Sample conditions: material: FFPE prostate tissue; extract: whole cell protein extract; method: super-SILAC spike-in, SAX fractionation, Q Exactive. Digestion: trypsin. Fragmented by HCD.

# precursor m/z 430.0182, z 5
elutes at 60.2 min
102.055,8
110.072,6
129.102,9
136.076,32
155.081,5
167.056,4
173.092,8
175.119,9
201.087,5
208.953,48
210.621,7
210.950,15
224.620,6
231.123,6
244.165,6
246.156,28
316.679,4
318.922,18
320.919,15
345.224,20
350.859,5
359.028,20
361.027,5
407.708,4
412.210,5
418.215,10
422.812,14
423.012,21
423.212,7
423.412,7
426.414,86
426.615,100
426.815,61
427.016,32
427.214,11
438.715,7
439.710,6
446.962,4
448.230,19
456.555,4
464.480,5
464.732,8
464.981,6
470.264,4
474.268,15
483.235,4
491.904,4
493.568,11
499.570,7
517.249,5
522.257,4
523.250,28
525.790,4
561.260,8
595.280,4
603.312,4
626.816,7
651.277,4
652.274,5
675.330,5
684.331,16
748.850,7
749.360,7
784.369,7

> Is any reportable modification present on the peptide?
No, none.

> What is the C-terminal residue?
Arginine (R).

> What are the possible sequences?
#1 EAKHIAEDSDRKYEEVAR: 0.99

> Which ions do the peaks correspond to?
* 426.615 = precursor-17^5
* 426.414 = precursor-18^5
* 426.815 = precursor-17^5 M+1
* 427.016 = precursor-17^5 M+2
* 136.076 = imm. Y
* 523.250 = y13^3
* 246.156 = y2
* 345.224 = y3
* 448.230 = b4-18
* 684.331 = y11^2
* 474.268 = y4
* 427.214 = precursor-17^5 M+3
* 418.215 = y10^3
* 175.119 = y1
* 173.092 = a2
* 102.055 = a1
* 499.570 = y12^3
* 438.715 = b8-18^2
* 748.850 = y12^2
* 784.369 = y13^2
* 626.816 = y10^2
* 110.072 = imm. H
* 224.620 = b4-18^2
* 350.859 = y8^3
* 201.087 = b2
* 675.330 = y11-18^2
* 525.790 = y8^2
* 603.312 = y5
* 316.679 = b6-18^2
* 456.555 = y11^3

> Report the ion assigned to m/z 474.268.
mz=474.268; ion=y4; description=the last 4 residues (EVAR), charge 1+